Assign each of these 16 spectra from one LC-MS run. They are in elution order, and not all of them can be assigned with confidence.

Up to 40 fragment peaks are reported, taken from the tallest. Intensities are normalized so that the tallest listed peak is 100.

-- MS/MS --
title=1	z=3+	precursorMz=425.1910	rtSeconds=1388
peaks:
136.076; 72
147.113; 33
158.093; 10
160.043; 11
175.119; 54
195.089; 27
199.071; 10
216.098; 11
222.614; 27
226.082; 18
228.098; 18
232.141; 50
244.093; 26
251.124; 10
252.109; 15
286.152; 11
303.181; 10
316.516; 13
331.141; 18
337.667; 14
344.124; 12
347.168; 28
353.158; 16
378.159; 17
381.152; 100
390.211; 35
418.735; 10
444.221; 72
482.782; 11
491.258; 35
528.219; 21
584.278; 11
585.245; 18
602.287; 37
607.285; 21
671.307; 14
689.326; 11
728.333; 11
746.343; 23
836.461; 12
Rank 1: HGGEFGSE(-h2o)TSQR 0.85
Backbone bonds with an ion: 10 of 11
Ion assignments:
* 158.093 = y1-NH3
* 175.119 = y1
* 195.089 = b2
* 199.071 = internal-SE(-h2o)
* 216.098 = internal-SQ
* 226.082 = internal-GGE-H2O
* 244.093 = internal-GGE
* 252.109 = b3
* 286.152 = y2-NH3
* 303.181 = y2
* 353.158 = a4
* 381.152 = b4
* 390.211 = y3
* 491.258 = y4
* 528.219 = b5
* 584.278 = y5-H2O
* 585.245 = b6
* 602.287 = y5
* 671.307 = y6-H2O
* 689.326 = y6
* 728.333 = y7-H2O
* 746.343 = y7

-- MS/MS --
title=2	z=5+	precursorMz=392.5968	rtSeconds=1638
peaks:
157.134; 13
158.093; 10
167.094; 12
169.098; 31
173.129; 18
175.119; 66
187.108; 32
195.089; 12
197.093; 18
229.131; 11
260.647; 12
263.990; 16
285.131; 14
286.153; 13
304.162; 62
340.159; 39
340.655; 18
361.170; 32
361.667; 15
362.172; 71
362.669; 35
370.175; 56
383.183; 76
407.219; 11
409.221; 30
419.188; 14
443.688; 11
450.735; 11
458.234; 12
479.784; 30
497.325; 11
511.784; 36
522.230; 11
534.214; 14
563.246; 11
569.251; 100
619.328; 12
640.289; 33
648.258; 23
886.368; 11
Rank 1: KGHEIAVHSITHNDDER as its M+1 isotope 0.90
Backbone bonds with an ion: 6 of 16
Ion assignments:
* 158.093 = y1-NH3
* 169.098 = b2-NH3
* 175.119 = y1
* 286.153 = y2-H2O
* 304.162 = y2
* 419.188 = y3
* 443.688 = y7++
* 534.214 = y4
* 619.328 = b6-NH3
* 648.258 = y5
* 886.368 = y7

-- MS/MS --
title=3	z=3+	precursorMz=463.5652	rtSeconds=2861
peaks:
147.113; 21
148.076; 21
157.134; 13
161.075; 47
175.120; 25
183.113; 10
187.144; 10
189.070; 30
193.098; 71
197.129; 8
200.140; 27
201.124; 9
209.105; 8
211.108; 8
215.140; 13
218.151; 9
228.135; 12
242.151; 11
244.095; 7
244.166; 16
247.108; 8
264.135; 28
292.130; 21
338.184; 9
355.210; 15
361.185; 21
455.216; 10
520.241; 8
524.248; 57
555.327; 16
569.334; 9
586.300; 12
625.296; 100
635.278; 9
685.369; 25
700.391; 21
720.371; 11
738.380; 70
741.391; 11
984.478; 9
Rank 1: (cam)-YALDQDASLHAK 0.70
Ion assignments:
* 147.113 = y1
* 193.098 = a1
* 200.140 = y2-H2O
* 201.124 = y2-NH3
* 218.151 = y2
* 264.135 = a2
* 292.130 = b2
* 338.184 = y3-NH3
* 355.210 = y3
* 520.241 = b4
* 555.327 = y5
* 741.391 = y7
* 984.478 = y9

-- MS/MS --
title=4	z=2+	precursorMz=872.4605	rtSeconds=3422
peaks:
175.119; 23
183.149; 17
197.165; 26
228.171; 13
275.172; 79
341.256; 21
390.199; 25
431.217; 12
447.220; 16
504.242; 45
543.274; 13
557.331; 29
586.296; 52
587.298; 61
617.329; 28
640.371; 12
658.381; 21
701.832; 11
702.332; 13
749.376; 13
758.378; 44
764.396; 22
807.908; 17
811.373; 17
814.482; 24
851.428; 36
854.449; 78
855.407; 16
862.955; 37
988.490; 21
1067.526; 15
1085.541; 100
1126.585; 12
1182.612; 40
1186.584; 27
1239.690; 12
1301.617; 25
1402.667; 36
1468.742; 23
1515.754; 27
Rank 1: KVLTDTPHSFLGGN(deam)GAK as its M+1 isotope 0.65
Ion assignments:
* 228.171 = b2
* 275.172 = y3
* 341.256 = b3
* 390.199 = y4
* 431.217 = internal-LTDT
* 447.220 = y5
* 504.242 = y6
* 543.274 = y11++
* 557.331 = b5
* 617.329 = y7
* 640.371 = b6-H2O
* 658.381 = b6
* 701.832 = y14++
* 702.332 = y14++ isotope
* 749.376 = y15-H2O++
* 758.378 = y15++
* 764.396 = y8
* 807.908 = y16++
* 851.428 = y9
* 862.955 = precursor-H2O++
* 988.490 = y10
* 1067.526 = y11-H2O
* 1085.541 = y11
* 1126.585 = b10
* 1186.584 = y12
* 1239.690 = b11
* 1301.617 = y13
* 1402.667 = y14
* 1468.742 = b14
* 1515.754 = y15

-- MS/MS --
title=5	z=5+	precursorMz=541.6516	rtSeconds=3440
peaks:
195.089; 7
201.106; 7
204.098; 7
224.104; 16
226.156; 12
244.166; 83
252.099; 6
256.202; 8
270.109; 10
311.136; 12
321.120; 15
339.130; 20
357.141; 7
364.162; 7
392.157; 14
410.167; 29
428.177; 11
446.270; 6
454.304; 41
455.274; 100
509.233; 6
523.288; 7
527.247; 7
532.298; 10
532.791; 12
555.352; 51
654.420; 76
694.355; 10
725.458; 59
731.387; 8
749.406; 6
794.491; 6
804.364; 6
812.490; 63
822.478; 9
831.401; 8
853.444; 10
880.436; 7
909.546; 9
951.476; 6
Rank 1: LAGHDFYIMHGNADDNVHYQNAAK as its M+3 isotope 0.50; or LAGHDFYIMHGN(deam)ADDNVHYQNAAK as its M+2 isotope 0.05
The 1 Da shift has two readings: isotope or deamidation.
Ion assignments, assuming the first:
* 694.355 = y6
* 804.364 = b7
* 831.401 = y7

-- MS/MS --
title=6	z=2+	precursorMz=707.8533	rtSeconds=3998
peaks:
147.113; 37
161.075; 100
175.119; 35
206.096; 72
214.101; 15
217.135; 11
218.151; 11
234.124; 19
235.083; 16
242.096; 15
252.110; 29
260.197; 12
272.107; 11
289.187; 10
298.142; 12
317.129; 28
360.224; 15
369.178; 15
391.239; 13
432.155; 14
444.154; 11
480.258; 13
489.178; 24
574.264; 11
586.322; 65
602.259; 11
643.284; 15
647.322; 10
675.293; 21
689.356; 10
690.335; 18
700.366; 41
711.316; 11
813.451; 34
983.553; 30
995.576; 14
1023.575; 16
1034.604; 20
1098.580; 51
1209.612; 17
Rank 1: (cam)-MQDGLINPEAAAK 0.65; or M(cam)QDGLINPEAAAK 0.10
The site of the modification is ambiguous.
Ion assignments, assuming the first:
* 147.113 = y1
* 161.075 = a1
* 218.151 = y2
* 289.187 = y3
* 298.142 = internal-PEA
* 317.129 = b2
* 360.224 = y4
* 369.178 = internal-PEAA
* 432.155 = b3
* 489.178 = b4
* 574.264 = a5
* 586.322 = y6
* 602.259 = b5
* 700.366 = y7
* 813.451 = y8
* 983.553 = y10
* 1098.580 = y11
* 1209.612 = y12-NH3

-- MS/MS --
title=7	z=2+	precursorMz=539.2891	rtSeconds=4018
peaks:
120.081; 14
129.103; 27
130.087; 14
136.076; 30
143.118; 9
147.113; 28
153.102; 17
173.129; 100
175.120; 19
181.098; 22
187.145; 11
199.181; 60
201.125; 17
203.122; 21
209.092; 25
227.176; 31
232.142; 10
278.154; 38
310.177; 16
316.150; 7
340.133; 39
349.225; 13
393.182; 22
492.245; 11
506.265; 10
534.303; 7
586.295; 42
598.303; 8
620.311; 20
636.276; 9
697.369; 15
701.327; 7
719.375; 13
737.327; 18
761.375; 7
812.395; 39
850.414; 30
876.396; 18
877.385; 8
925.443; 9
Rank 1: LIITTMGDGR as its M+1 isotope 0.90
Backbone bonds with an ion: 5 of 9
Ion assignments:
* 175.120 = y1
* 199.181 = a2
* 227.176 = b2
* 232.142 = y2
* 636.276 = y6
* 737.327 = y7
* 850.414 = y8

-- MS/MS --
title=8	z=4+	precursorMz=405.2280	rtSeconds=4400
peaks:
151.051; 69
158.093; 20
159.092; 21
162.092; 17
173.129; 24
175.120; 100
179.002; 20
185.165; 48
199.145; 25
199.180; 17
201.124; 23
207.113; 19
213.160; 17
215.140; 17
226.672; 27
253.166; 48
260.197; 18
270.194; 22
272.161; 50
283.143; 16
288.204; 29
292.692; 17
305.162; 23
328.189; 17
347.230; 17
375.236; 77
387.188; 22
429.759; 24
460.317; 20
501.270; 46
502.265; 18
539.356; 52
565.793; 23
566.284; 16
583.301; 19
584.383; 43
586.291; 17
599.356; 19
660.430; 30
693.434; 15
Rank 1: IRPLT(-h2o)WHDEISLR 0.40; or IRPLTWHD(-h2o)EISLR 0.35; or IRPLTWHDE(-h2o)ISLR 0.10
The site of the modification is ambiguous.
Protein match: Hemocytin (P98092) | Position in protein: 1077-1089
Ion assignments, assuming the first:
* 158.093 = y1-NH3
* 159.092 = imm(W)
* 175.120 = y1
* 253.166 = b2-NH3
* 270.194 = b2
* 288.204 = y2
* 375.236 = y3
* 501.270 = b8++
* 565.793 = b9++
* 599.356 = y5-H2O

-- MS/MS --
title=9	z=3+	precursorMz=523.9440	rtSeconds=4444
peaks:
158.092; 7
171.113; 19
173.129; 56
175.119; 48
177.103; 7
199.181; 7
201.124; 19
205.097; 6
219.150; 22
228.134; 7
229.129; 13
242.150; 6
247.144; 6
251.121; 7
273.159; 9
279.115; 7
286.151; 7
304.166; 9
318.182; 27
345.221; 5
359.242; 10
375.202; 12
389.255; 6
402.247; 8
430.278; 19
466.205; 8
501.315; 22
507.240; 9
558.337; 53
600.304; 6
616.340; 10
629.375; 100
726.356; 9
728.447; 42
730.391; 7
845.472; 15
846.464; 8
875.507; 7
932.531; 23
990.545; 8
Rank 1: IGAAHEFLNDAAALR as its M+1 isotope 0.99
Backbone bonds with an ion: 10 of 14 | Protein match: Vinculin (A0A8R2M8N6) | Position in protein: 276-290
Ion assignments:
* 158.092 = y1-NH3
* 171.113 = b2
* 175.119 = y1
* 242.150 = b3
* 359.242 = y3
* 375.202 = internal-FLN
* 430.278 = y4
* 501.315 = y5
* 616.340 = y6
* 726.356 = b7
* 730.391 = y7
* 990.545 = y9

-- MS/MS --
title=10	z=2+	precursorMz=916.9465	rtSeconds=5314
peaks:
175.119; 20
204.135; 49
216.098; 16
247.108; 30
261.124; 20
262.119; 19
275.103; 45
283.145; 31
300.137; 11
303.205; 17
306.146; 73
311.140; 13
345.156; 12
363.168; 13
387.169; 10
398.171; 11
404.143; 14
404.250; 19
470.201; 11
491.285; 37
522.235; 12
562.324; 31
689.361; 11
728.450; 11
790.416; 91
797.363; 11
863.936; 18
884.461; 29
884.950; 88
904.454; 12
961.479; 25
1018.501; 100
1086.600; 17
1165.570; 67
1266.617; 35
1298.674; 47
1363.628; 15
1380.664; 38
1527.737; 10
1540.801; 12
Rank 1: AAYFNTFGGNPMASTVGK 0.90
Backbone bonds with an ion: 13 of 17 | Protein match: Alanine--glyoxylate aminotransferase 2, mitochondrial (A0A8R1WNA8) | Position in protein: 345-362
Ion assignments:
* 204.135 = y2
* 216.098 = internal-NT
* 262.119 = internal-FN
* 283.145 = internal-YF-CO
* 300.137 = internal-PMA
* 303.205 = y3
* 306.146 = b3
* 311.140 = internal-YF
* 345.156 = internal-FNT-H2O
* 363.168 = internal-FNT
* 387.169 = internal-PMAS
* 404.250 = y4
* 491.285 = y5
* 562.324 = y6
* 790.416 = y8
* 797.363 = b7-H2O
* 904.454 = y9
* 961.479 = y10
* 1018.501 = y11
* 1165.570 = y12
* 1266.617 = y13
* 1363.628 = y14-NH3
* 1380.664 = y14
* 1527.737 = y15

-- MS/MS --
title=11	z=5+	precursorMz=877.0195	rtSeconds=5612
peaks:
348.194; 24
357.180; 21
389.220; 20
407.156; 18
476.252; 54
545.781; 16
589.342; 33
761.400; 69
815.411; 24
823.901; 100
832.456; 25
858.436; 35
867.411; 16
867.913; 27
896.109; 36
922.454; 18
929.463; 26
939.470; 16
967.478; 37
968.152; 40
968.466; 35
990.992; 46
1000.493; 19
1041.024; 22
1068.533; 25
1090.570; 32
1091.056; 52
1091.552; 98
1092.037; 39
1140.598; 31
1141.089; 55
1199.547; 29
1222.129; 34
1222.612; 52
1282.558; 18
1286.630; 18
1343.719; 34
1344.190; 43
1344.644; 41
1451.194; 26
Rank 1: SIFQIQDSSNDGSVDVNEYVTVHESFGLN(deam)KEESTEAFKK as its M+2 isotope 0.25; or SIFQIQDSSNDGSVDVN(deam)EYVTVHESFGLNKEESTEAFKK as its M+2 isotope 0.25; or SIFQIQDSSNDGSVDVNEYVTVHESFGLNKEESTEAFKK as its M+3 isotope 0.20; or SIFQIQDSSN(deam)DGSVDVNEYVTVHESFGLNKEESTEAFKK as its M+2 isotope 0.15
The 1 Da shift has two readings: isotope or deamidation.
Protein match: Juvenile hormone diol kinase (JHDK, Q6URH4) | Position in protein: 106-144
Ion assignments, assuming the first:
* 348.194 = b3
* 357.180 = internal-IQD
* 389.220 = internal-IFQ
* 407.156 = internal-NEY
* 476.252 = b4
* 589.342 = b5
* 815.411 = y21+++
* 858.436 = y15++
* 922.454 = y8-NH3
* 929.463 = y24+++
* 939.470 = y8
* 1041.024 = y18++
* 1068.533 = y9
* 1091.552 = y19++
* 1141.089 = y20++
* 1222.612 = y21++
* 1344.644 = y36+++
* 1451.194 = y25++

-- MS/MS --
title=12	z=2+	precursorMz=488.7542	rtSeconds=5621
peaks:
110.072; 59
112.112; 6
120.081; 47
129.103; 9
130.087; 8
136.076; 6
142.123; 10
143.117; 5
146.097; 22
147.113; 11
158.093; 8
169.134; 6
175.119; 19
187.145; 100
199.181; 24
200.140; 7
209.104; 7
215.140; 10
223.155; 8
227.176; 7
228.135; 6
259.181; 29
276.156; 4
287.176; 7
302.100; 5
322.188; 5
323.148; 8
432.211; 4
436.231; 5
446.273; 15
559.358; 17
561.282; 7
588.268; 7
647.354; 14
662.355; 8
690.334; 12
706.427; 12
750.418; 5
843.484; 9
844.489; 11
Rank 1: (+26)-LFEGDLEK 0.70
Ion assignments:
* 112.112 = a1
* 120.081 = imm(F)
* 129.103 = y1-H2O
* 130.087 = y1-NH3
* 147.113 = y1
* 259.181 = a2
* 276.156 = y2
* 287.176 = b2
* 302.100 = internal-EGD
* 588.268 = b5
* 690.334 = y6

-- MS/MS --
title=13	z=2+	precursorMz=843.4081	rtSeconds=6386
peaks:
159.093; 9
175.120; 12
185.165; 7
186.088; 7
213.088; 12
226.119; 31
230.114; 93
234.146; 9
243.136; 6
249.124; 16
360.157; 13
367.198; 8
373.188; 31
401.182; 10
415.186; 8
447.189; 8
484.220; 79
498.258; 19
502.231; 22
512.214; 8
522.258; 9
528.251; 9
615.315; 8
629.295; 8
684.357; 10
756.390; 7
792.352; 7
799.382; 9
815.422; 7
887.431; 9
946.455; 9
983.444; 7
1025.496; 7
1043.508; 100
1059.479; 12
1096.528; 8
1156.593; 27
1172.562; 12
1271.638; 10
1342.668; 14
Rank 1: EFD(-h2o)GVLPFDSVTYSK 0.60; or E(-h2o)FDGVLPFDSVTYSK 0.25
The site of the modification is ambiguous.
Protein match: Uncharacterized protein (A0A8R1WL49) | Position in protein: 41-55
Ion assignments, assuming the first:
* 234.146 = y2
* 249.124 = a2
* 360.157 = internal-PFD
* 367.198 = internal-D(-h2o)GVL
* 401.182 = internal-FD(-h2o)GV
* 447.189 = internal-PFDS
* 498.258 = y4
* 512.214 = b5-H2O
* 522.258 = y9++
* 684.357 = y6
* 799.382 = y7
* 887.431 = b8
* 946.455 = y8
* 1025.496 = y9-H2O
* 1043.508 = y9
* 1156.593 = y10

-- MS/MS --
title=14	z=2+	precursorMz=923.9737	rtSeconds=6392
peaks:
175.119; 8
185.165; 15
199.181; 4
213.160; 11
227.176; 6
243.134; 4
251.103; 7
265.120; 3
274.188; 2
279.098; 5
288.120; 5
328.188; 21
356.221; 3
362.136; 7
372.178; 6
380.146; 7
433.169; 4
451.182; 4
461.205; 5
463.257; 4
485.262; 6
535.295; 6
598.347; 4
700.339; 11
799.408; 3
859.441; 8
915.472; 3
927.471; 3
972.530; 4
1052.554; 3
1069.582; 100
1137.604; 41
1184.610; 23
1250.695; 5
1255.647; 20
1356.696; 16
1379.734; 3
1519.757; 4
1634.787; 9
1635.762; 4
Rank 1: IVDYTADPLN(-nh3)GFNAVVR 0.35; or IVDYTADPLNGFN(-nh3)AVVR 0.35
The site of the modification is ambiguous.
Ion assignments, assuming the first:
* 175.119 = y1
* 185.165 = a2
* 213.160 = b2
* 251.103 = internal-DY-CO
* 265.120 = internal-YT
* 274.188 = y2
* 279.098 = internal-DY
* 288.120 = internal-TAD
* 328.188 = b3
* 362.136 = internal-DYT-H2O
* 380.146 = internal-DYT
* 451.182 = internal-DYTA
* 535.295 = y10++
* 859.441 = y8
* 972.530 = y9
* 1052.554 = y10-NH3
* 1069.582 = y10
* 1184.610 = y11
* 1255.647 = y12
* 1356.696 = y13
* 1519.757 = y14
* 1634.787 = y15

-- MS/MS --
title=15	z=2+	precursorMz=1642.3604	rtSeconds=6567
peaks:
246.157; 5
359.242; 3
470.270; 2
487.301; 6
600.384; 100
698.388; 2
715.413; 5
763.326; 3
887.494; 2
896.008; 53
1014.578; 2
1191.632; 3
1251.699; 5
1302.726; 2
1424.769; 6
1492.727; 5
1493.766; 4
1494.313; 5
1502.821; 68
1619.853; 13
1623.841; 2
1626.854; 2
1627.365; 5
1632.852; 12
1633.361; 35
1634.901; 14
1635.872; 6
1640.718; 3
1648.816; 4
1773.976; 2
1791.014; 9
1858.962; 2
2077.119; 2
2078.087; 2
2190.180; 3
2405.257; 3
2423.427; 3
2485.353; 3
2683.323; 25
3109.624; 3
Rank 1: YDLGSGSTPVVLTSDRPLPANQWIDIQIAR as its M+1 isotope 0.90
Backbone bonds with an ion: 11 of 29
Ion assignments:
* 246.157 = y2
* 359.242 = y3
* 470.270 = y4-NH3
* 487.301 = y4
* 600.384 = y5
* 698.388 = y6-NH3
* 715.413 = y6
* 763.326 = b8-H2O
* 887.494 = y15-NH3++
* 896.008 = y15++
* 1014.578 = y8
* 1251.699 = y22++
* 1424.769 = y12
* 1492.727 = b15
* 1494.313 = y28-NH3++
* 1502.821 = y28++
* 1632.852 = precursor-H2O++
* 1633.361 = precursor-NH3++
* 1634.901 = y14
* 1648.816 = b16
* 1773.976 = y15-NH3
* 1791.014 = y15
* 1858.962 = b18
* 2190.180 = y19-NH3
* 2485.353 = y22-NH3

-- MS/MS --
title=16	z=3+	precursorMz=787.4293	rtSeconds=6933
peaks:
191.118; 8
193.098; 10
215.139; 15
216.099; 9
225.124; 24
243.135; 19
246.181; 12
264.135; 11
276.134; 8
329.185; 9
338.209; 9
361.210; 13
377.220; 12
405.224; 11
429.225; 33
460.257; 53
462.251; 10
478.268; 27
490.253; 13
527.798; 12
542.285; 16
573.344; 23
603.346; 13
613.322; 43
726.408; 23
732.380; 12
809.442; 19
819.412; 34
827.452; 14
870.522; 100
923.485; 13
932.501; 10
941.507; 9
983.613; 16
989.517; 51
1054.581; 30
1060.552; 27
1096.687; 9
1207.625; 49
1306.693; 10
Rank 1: (ac)-LSLGEALTNLVFAGISELEDVK 0.90
Backbone bonds with an ion: 16 of 21 | Protein match: Phosphoribosylformylglycinamidine synthase (A0A8R1WNH8) | Position in protein: 751-772
Ion assignments:
* 215.139 = a2
* 216.099 = internal-TN
* 225.124 = b2-H2O
* 243.135 = b2
* 246.181 = y2
* 276.134 = internal-FAG
* 329.185 = internal-LTN
* 338.209 = b3-H2O
* 361.210 = y3
* 490.253 = y4
* 542.285 = b5
* 613.322 = b6
* 726.408 = b7
* 732.380 = y6
* 809.442 = b8-H2O
* 819.412 = y7
* 827.452 = b8
* 923.485 = b9-H2O
* 932.501 = y8
* 941.507 = b9
* 989.517 = y9
* 1054.581 = b10
* 1060.552 = y10
* 1207.625 = y11
* 1306.693 = y12

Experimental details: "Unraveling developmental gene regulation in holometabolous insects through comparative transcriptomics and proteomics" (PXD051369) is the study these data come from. The sample analysed here came from Bombyx mori. Sample details: material: whole animal; time: pupa, day 3 post-pupation; stage: pupa. Proteins were cut into peptides with trypsin. Instrument used: Orbitrap Exploris 480. Fragmentation used: HCD.